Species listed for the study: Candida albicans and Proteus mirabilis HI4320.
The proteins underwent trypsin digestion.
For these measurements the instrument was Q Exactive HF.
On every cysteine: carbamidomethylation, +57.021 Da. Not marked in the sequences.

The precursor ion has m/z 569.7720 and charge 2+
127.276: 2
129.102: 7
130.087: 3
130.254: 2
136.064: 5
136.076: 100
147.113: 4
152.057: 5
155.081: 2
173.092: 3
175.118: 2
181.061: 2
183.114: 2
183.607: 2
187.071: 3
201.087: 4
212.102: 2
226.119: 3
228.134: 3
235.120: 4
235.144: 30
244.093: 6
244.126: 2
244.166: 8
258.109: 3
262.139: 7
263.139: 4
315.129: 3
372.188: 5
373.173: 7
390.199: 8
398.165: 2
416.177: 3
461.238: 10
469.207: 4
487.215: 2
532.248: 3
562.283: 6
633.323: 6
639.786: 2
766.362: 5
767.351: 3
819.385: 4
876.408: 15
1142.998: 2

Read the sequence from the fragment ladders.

Precursor m/z = 569.7720, charge = 2+, neutral mass = 1137.529 Da.

y ions in order from the C-terminus, measured from water plus a proton (19.018):
y1 147.113: +128.095 = K
y2 262.139: +115.026 = D
y3 390.199: +128.060 = Q
y4 461.238: +71.039 = A
y5 562.283: +101.045 = T
y6 633.323: +71.040 = A
y? 819.385: +186.062 = a gap (could be W, or A + D, or E + G, in either order)
y? 876.408: +57.023 = G
Last y ion to MH+: 262.13 = a gap (could be V + Y, in either order)

So far the sequence reads [262.13 Da]G[186.062 Da]ATAQDK, with masses in place of the unread parts.

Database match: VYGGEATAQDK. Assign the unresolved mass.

VY accounts for the 262.13 gap (calc. 262.132).
GE accounts for the 186.062 gap (calc. 186.064).
The peptide's calculated mass is 1137.530 Da.

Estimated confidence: confident
Fragment matches: 129.102: y1-H2O, 130.087: y1-NH3, 136.076: imm(Y), 147.113: y1, 155.081: internal-AT-H2O, 173.092: internal-AT, 187.071: internal-GE, 201.087: internal-EA, 235.144: a2, 244.093: internal-QD, 258.109: internal-GEA, 262.139: y2, 263.139: b2, 315.129: internal-AQD, 372.188: y3-H2O, 373.173: y3-NH3, 390.199: y3, 416.177: internal-TAQD, 461.238: y4, 562.283: y5, 633.323: y6, 819.385: y8, 876.408: y9